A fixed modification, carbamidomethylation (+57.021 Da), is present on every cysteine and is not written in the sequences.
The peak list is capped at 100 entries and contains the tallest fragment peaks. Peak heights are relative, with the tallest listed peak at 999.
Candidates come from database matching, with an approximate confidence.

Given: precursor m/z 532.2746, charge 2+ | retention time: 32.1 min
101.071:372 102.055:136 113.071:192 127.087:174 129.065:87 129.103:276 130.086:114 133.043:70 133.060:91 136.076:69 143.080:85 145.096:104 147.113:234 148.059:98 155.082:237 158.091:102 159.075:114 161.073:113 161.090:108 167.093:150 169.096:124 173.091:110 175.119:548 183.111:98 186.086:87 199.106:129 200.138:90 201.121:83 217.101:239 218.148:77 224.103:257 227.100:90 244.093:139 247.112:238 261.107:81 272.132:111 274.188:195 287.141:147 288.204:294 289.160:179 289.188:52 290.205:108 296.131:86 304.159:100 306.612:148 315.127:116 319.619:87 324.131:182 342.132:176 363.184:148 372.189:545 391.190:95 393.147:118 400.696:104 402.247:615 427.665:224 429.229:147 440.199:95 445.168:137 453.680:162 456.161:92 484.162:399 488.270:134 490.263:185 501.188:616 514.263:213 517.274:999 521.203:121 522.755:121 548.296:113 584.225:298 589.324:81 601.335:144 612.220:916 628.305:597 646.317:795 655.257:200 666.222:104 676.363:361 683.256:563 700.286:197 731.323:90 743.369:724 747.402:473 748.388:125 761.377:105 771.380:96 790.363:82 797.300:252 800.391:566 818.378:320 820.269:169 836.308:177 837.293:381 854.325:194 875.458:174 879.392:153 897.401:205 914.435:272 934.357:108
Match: TSQASVVSER
Certainty: 90%
Mods: none | Elemental formula: C42H74N14O18 | Precursor error: +3.8 ppm | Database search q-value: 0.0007 | Organism: Gallus gallus | Neutral mass: 1062.535 Da
Marked peaks: imm(Q) at 101.071, imm(E) at 102.055, y1-NH3 at 158.091, a2 at 161.090, y1 at 175.119, y2 at 304.159, y3 at 391.190, y8-H2O++ at 429.229, y4 at 490.263, y5 at 589.324, y6 at 676.363, b8-NH3 at 743.369, y7 at 747.402, y8 at 875.458

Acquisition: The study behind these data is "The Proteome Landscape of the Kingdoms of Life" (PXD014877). A survey of the proteomes of about 100 taxonomically diverse organisms from all kingdoms of life (bacteria, archaea, protists, fungi, plants, animals), measured with one standardized workflow using a microstructured chromatography column. Eukaryotic digests were split into 8 high-pH reversed-phase fractions, while prokaryotes were measured as single runs. The data are used to compare proteome composition across species and to train peptide property prediction. Automated in-StageTip (PreOmics iST) lysis, reduction and alkylation at 95 °C, trypsin/LysC digestion; eukaryotic peptides fractionated into 8 high-pH reversed-phase fractions; nanoLC on uPAC micropillar columns, label-free DDA on Q Exactive HF-X. Sample details: organism: Gallus gallus; fraction: high-pH fraction 7. The digestion used trypsin. The method of fragmentation was HCD.